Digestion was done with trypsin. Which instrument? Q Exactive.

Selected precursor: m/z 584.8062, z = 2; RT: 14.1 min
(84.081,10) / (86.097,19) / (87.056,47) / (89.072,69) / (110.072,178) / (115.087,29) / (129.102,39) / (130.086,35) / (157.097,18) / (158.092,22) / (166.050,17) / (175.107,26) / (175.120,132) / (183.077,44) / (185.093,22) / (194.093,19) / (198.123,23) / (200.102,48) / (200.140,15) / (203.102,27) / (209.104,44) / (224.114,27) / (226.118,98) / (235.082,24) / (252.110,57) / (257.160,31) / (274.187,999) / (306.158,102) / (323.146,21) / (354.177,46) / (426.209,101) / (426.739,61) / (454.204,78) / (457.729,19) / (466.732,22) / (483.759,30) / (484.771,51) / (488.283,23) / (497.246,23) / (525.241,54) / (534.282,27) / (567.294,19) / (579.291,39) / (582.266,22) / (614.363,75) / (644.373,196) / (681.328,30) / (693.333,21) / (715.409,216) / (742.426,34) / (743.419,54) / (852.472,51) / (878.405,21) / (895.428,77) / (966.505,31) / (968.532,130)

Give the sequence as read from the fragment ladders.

With m/z 584.8062 and charge 2+, the precursor has a neutral mass of 1167.598 Da.

We read the y series from the C-terminus, starting from water plus a proton (19.018):
y1 175.120: +156.102 = R
y2 274.187: +99.067 = V
y4 488.283: +214.096 = tentatively D + V, order unknown
y? 644.373: +156.090 = tentatively R, or G + V, order unknown
y? 715.409: +71.036 = A
y? 852.472: +137.063 = H
y? 966.505: +114.033 = N
From the last y ion up to MH+: 202.10 = tentatively T + T

With a proton (1.007) as the starting point, the b ladder from the N-terminus reads:
b2 203.102: +202.095 = tentatively A + M, or T + T, order unknown
b4 454.204: +251.102 = tentatively H + N, order unknown
b5 525.241: +71.037 = A
b6 582.266: +57.025 = G
b7 681.328: +99.062 = V
b9 895.428: +214.100 = tentatively D + V, order unknown
Delta mass, final b ion to full peptide (MH+ minus water): 255.17 = tentatively R + V, order unknown

Together the steps give [202.095 Da]NHAGV[214.100 Da]VR, with each open stretch written as its mass.

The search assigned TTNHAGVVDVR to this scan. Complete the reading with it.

The gap of 202.095 is TT, calculated 202.095.
The gap of 214.100 is VD, calculated 214.095.
Whole peptide: calculated 1167.600 Da, measured 1167.598.

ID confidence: high, 99%
Annotation: 175.120 y1 | 274.187 y2 | 488.283 y4 | 644.373 y6 | 715.409 y7 | 852.472 y8 | 426.739 y8²⁺ | 966.505 y9 | 483.759 y9²⁺ | 534.282 y10²⁺ | 203.102 b2 | 454.204 b4 | 525.241 b5 | 582.266 b6 | 681.328 b7 | 895.428 b9 | 158.092 y1-NH3 | 257.160 y2-NH3 | 185.093 b2-H2O | 878.405 b9-NH3 | 175.107 a2 | 426.209 a4 | 497.246 a5 | 129.102 int. GV-CO | 157.097 int. GV | 209.104 int. HA | 224.114 int. NH-CO | 252.110 int. NH | 323.146 int. NHA | 87.056 imm N | 110.072 imm H